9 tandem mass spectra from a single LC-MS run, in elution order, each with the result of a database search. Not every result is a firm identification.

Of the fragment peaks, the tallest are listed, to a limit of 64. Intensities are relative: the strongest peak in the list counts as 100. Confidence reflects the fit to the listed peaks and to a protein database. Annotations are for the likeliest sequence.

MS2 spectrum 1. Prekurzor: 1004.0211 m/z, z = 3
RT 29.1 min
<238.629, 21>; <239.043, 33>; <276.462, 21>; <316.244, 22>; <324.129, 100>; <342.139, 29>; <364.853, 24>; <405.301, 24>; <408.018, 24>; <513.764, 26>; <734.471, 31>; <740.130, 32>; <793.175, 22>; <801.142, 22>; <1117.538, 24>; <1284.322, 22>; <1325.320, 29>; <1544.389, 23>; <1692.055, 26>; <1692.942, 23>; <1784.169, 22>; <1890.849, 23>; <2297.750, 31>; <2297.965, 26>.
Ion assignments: no assignments
Suggested sequence: no reliable match
Neutral mass: 3009.041 Da

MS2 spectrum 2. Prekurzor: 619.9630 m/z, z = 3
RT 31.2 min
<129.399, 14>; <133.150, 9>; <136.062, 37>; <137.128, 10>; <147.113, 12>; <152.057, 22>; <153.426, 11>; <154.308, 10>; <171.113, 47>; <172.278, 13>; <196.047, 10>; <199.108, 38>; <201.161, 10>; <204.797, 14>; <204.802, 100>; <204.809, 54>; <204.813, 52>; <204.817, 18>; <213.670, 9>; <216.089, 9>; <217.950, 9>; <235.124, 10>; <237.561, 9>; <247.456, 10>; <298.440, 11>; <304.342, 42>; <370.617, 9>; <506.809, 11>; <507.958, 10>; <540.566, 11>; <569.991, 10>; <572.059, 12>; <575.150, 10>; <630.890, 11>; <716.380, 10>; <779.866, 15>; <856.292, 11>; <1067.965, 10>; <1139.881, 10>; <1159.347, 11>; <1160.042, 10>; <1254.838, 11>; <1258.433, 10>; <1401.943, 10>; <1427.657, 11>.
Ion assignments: no assignments
Suggested sequence: no peptide assigned
Neutral mass: 1856.867 Da

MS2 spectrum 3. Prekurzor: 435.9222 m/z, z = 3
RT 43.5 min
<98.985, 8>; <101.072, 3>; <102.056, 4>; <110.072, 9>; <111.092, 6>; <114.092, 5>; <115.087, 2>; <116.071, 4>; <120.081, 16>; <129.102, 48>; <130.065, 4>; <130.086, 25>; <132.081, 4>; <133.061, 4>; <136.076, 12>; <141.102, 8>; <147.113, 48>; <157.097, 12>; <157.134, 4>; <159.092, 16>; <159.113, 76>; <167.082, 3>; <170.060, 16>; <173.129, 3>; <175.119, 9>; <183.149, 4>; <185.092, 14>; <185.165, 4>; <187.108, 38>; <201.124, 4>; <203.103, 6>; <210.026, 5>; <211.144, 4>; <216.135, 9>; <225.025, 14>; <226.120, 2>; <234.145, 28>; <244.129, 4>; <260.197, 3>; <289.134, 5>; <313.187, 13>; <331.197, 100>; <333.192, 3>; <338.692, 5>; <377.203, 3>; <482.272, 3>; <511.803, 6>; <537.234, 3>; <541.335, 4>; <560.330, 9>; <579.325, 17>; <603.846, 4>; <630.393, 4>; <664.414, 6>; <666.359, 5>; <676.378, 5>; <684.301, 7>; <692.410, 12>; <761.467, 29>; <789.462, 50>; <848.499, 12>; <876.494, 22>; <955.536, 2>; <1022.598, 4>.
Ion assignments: y(1) +K (147.113), y(2) +S (234.145), y(3) +P (331.197), y(5) +PI (541.335), y(9) (1022.598), y(9)++ (511.803), y(10)++ +P (560.330), y(11)++ +S (603.846), b(2) +VS (187.108), y(1)-H2O (129.102), y(1)-NH3 (130.086), y(2)-H2O (216.135), y(3)-H2O (313.187), y(3)-H2O++ (157.097), a(2) (159.113), int SP-H2O (167.082), int PI-CO (183.149), int SP (185.092), int PI (211.144), int PRVE (482.272), int PPRVE (579.325), int PPRVEP (676.378), int PRVEPI (692.410), immonium E (102.056)
Suggested sequence: VSPPRVEPIPSK
Match confidence: very likely, 95%
Modified residues: none | Molecular formula: C59H100N16O17 | Share of listed intensity explained: 60% | Bond coverage: 7 of 11 | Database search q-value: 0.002 | Neutral mass: 1304.745 Da

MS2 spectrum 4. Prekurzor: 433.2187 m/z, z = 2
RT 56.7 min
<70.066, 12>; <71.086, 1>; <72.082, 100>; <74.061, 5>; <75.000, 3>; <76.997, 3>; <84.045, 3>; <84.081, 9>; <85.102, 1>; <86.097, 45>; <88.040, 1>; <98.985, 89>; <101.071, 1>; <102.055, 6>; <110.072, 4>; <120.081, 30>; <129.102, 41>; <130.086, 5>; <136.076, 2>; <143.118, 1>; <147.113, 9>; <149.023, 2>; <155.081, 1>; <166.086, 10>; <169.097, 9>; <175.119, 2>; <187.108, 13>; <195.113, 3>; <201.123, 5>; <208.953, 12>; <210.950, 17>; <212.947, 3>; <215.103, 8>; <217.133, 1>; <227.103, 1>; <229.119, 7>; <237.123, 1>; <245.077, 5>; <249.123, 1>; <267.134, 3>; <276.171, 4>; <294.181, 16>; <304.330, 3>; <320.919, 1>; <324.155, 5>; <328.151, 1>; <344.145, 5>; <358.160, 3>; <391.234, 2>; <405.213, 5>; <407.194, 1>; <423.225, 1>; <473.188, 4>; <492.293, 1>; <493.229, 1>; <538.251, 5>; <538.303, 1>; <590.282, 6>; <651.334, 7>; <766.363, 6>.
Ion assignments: y(1) +K (147.113), y(2) +F (294.181), y(3) +E (423.225), y(4) +D (538.251), y(5) +L (651.334), y(6) +D (766.363), b(2) +VD (215.103), y(1)-H2O (129.102), y(1)-NH3 (130.086), y(2)-H2O (276.171), y(3)-H2O (405.213), a(2) (187.108), int DL-CO (201.123), int DL (229.119), int DE (245.077), int DLD (344.145), int LDE (358.160), int DLDE (473.188), immonium V (72.082), immonium E-H2O (84.045), immonium K-NH3 (84.081), immonium L/I (86.097), immonium D (88.040), immonium E (102.055), immonium F (120.081)
Suggested sequence: VDLDEFK
Match confidence: very likely, 95%
Modified residues: none | Molecular formula: C39H60N8O14 | Share of listed intensity explained: 62% | Bond coverage: 6 of 6 | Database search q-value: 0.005 | Neutral mass: 864.423 Da

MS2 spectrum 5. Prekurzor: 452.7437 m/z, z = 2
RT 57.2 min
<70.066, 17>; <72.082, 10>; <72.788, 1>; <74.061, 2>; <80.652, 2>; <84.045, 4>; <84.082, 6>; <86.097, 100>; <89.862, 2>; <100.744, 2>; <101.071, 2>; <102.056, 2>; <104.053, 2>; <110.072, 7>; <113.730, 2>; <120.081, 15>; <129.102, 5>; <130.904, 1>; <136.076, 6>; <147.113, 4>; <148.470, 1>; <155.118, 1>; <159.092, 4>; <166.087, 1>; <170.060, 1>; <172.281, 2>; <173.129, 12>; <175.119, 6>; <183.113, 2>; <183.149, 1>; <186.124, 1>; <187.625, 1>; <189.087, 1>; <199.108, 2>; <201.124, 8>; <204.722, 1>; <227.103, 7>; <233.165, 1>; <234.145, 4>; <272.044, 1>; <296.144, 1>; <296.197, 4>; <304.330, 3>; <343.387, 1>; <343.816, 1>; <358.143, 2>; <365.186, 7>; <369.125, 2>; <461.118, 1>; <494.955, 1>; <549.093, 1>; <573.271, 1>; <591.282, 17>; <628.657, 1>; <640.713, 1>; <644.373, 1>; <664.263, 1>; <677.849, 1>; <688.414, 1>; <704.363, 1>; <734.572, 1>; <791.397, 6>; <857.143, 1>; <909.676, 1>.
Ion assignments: y(1) +K (147.113), y(2) +S (234.145), y(3) +M (365.186), y(5) +PE (591.282), y(5)++ (296.144), y(6) +L (704.363), y(7) +S (791.397), b(2) +LS (201.124), y(1)-H2O (129.102), y(5)-H2O (573.271), b(2)-H2O (183.113), b(3)-H2O (296.197), a(2) (173.129), int PE-CO (199.108), int PE (227.103), int PEM (358.143), immonium P (70.066), immonium E-H2O (84.045), immonium K-NH3 (84.082), immonium L/I (86.097), immonium E (102.056), immonium M (104.053)
Suggested sequence: LSLPEMSK
Match confidence: very likely, 90%
Modified residues: none | Molecular formula: C39H69N9O13S | Share of listed intensity explained: 68% | Bond coverage: 6 of 7 | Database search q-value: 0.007 | Neutral mass: 903.473 Da

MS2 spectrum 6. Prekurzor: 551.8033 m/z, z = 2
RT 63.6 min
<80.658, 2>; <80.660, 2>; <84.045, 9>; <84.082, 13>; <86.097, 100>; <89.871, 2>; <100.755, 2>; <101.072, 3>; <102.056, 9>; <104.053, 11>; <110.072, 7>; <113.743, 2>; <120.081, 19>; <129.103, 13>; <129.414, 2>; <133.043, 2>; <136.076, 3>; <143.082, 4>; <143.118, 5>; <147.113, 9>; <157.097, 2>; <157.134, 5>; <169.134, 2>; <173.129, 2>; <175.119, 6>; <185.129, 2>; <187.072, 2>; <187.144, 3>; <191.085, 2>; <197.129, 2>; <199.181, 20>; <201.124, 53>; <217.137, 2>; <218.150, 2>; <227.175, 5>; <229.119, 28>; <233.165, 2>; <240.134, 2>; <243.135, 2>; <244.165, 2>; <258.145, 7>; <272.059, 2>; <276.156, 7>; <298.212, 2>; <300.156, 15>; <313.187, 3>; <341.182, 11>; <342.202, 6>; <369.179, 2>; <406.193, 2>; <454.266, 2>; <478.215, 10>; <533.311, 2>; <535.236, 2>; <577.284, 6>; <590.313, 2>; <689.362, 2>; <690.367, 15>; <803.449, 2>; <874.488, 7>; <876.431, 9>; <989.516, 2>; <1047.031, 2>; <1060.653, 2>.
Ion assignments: y(1) +K (147.113), y(2) +E (276.156), y(4) +SD (478.215), y(5) +V (577.284), y(6) +L (690.367), y(7) +I (803.449), y(8) +A (874.488), b(2) +DI (229.119), b(3) +A (300.156), y(1)-H2O (129.103), y(2)-H2O (258.145), a(2) (201.124), int IA-CO (157.134), int IA (185.129), int IL-CO (199.181), int IL (227.175), int IAI (298.212), immonium E-H2O (84.045), immonium K-NH3 (84.082), immonium L/I (86.097), immonium E (102.056)
Suggested sequence: DIAILVSDEK
Match confidence: near certain, 98%
Modified residues: none | Molecular formula: C48H83N11O18 | Share of listed intensity explained: 70% | Bond coverage: 7 of 9 | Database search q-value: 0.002 | Neutral mass: 1101.592 Da

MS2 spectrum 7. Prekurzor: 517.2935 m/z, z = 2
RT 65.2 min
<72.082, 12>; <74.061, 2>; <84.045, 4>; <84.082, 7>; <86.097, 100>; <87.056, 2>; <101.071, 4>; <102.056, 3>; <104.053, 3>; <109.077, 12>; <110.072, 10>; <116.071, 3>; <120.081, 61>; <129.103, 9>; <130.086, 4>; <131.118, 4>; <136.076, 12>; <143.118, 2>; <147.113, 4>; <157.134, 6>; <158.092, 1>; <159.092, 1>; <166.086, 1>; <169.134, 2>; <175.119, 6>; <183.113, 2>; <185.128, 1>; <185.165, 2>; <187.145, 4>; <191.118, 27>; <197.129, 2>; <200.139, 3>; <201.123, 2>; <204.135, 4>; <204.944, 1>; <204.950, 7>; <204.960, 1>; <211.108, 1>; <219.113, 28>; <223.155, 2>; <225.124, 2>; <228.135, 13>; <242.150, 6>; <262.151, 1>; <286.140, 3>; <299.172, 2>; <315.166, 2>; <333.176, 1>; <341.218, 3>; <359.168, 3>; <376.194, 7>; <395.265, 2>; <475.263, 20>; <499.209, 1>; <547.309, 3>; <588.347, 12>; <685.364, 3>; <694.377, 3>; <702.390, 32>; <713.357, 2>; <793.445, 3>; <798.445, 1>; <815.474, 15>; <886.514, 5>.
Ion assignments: y(1) +R (175.119), y(6) (588.347), y(7) +N (702.390), y(8) +L (815.474), y(9) +A (886.514), b(2) +FA (219.113), y(1)-NH3 (158.092), y(7)-NH3 (685.364), y(8)-NH3 (798.445), a(2) (191.118), int AL-CO (157.134), int AL (185.128), int LN-CO (200.139), int LN (228.135), int ALN (299.172), int ASGV (315.166), immonium V (72.082), immonium L/I (86.097), immonium N (87.056), immonium F (120.081)
Suggested sequence: FALNASGVVR
Match confidence: very likely, 85%
Modified residues: none | Molecular formula: C46H76N14O13 | Share of listed intensity explained: 65% | Bond coverage: 5 of 9 | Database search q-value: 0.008 | Neutral mass: 1032.572 Da

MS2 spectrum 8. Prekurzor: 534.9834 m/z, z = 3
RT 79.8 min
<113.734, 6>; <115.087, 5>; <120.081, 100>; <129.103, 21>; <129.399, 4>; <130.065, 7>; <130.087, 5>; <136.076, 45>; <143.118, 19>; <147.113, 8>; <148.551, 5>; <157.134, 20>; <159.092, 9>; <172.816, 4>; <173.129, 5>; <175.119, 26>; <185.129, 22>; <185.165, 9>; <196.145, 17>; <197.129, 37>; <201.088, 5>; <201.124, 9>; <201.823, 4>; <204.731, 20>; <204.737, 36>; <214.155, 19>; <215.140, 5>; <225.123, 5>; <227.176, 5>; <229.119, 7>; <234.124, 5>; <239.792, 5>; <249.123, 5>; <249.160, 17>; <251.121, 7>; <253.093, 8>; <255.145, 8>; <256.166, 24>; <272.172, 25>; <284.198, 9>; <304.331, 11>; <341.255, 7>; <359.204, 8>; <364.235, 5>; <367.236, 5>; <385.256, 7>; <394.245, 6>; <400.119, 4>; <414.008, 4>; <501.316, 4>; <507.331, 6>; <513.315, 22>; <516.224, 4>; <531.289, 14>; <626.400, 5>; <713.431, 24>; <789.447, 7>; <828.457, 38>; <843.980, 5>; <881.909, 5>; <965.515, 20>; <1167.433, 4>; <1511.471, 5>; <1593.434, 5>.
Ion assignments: y(1) +R (175.119), y(2) +P (272.172), y(3) +I (385.256), y(4) +Q (513.315), y(5) +L (626.400), y(6) +S (713.431), y(7) +D (828.457), y(8) +H (965.515), y(2)-NH3 (255.145), y(9)-NH3++ (531.289), b(2)-NH3 (225.123), b(4)-H2O (394.245), b(5)-H2O (507.331), a(2) (214.155), int LGL (284.198), int LLH (364.235)
Suggested sequence: QLGLLLHDSLQIPR
Match confidence: near certain, 99%
Modified residues: none | Molecular formula: C72H123N21O20 | Share of listed intensity explained: 29% | Bond coverage: 8 of 13 | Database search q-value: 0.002 | Neutral mass: 1601.928 Da

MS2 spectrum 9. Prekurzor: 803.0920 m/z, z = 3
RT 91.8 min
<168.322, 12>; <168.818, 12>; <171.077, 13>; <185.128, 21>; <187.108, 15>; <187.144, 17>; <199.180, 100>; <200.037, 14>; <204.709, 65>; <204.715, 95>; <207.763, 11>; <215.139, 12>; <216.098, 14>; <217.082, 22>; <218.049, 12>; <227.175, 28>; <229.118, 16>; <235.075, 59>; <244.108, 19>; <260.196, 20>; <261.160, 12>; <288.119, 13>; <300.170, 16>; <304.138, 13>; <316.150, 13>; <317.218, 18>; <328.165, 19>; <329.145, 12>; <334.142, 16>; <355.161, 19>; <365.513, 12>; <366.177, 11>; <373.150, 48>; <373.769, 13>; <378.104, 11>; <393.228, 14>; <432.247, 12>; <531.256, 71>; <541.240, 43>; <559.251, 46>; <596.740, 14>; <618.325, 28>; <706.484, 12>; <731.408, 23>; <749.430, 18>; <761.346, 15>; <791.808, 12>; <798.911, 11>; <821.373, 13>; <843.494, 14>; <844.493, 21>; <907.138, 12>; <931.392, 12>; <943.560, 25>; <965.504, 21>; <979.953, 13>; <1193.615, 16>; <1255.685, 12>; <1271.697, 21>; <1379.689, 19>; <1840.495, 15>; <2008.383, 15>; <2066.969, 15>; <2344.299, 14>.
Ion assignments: no assignments
Suggested sequence: not identified
Neutral mass: 2406.254 Da

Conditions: Protein cleavage by trypsin. Acquisition was done on Q Exactive.